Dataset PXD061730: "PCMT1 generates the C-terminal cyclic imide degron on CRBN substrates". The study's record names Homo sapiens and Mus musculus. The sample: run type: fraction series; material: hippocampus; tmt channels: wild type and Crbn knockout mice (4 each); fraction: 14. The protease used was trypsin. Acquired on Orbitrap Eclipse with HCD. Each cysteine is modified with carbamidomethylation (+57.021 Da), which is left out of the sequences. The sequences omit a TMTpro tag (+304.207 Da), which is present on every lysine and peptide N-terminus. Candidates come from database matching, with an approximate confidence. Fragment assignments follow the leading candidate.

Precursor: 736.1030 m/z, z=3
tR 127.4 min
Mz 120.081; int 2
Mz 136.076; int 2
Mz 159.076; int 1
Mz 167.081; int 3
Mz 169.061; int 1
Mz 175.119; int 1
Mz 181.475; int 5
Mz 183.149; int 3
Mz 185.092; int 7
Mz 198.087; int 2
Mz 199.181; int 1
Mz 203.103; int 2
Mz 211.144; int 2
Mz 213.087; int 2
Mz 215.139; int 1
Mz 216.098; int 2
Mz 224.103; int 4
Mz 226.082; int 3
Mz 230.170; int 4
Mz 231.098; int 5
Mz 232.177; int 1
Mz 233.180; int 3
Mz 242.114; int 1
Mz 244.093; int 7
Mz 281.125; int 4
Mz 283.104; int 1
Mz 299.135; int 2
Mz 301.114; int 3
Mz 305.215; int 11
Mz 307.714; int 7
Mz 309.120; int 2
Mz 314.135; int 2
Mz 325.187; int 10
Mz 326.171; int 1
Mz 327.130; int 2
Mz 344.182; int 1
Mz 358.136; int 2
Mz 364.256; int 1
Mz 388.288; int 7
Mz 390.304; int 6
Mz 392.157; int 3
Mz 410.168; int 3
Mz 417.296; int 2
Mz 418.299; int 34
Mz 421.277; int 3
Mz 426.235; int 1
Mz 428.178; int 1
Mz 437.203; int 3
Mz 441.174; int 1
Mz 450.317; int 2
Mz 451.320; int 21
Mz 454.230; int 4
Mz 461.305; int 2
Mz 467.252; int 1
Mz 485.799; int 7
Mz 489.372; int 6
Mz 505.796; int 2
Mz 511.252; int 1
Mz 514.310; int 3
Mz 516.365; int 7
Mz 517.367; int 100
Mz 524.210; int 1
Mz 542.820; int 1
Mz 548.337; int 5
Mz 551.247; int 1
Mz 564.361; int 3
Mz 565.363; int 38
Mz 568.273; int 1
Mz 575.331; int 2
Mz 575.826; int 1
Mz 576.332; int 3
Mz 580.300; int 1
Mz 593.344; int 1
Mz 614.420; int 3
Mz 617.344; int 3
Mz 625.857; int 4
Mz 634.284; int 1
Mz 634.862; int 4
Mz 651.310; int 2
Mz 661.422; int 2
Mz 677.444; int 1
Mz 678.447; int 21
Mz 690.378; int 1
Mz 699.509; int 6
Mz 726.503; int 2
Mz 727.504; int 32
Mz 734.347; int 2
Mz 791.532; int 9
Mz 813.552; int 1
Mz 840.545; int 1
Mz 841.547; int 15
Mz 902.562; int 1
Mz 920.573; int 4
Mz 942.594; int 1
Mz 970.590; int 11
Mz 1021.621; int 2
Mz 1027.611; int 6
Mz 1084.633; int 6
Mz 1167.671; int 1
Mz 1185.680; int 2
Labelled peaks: 159.08 [int(GT)], 183.15 [int(PI-28)], 185.09 [int(TT-18)], 198.09 [int(GGT-18)], 203.10 [int(TT)], 211.14 [int(PI)], 213.09 [int(TE-18)], 216.10 [int(GGT)], 226.08 [int(NE-18)], 231.10 [int(TE)], 244.09 [int(NE)], 283.10 [int(NEG-18)], 301.11 [int(NEG)], 305.22 [intact tag], 325.19 [int(PIN)], 326.17 [int(TEL-18)], 344.18 [int(TEL)], 358.14 [int(NEGG)], 390.30 [a1], 418.30 [b1], 451.32 [y1], 454.23 [int(PINE)], 489.37 [a2], 511.25 [int(PINEG)], 517.37 [b2], 548.34 [y2-17], 565.36 [y2], 568.27 [int(PINEGG)], 614.42 [b3], 661.42 [y3-17], 678.45 [y3], 699.51 [a4], 727.50 [b4], 791.53 [y4], 813.55 [a5], 841.55 [b5], 902.56 [y5-18], 920.57 [y5], 942.59 [a6], 970.59 [b6], 1021.62 [y6], 1027.61 [b7], 1084.63 [b8], 1167.67 [b9-18], 1185.68 [b9]
Ranked matches: {"LVPINEGGTTELLNK": "very high, 99%"}
Formula: C86[13C]14H170N20[15N]4O30
Explained intensity: 75%
Cleavages seen: 14 of 14
Stretches of unproven order: none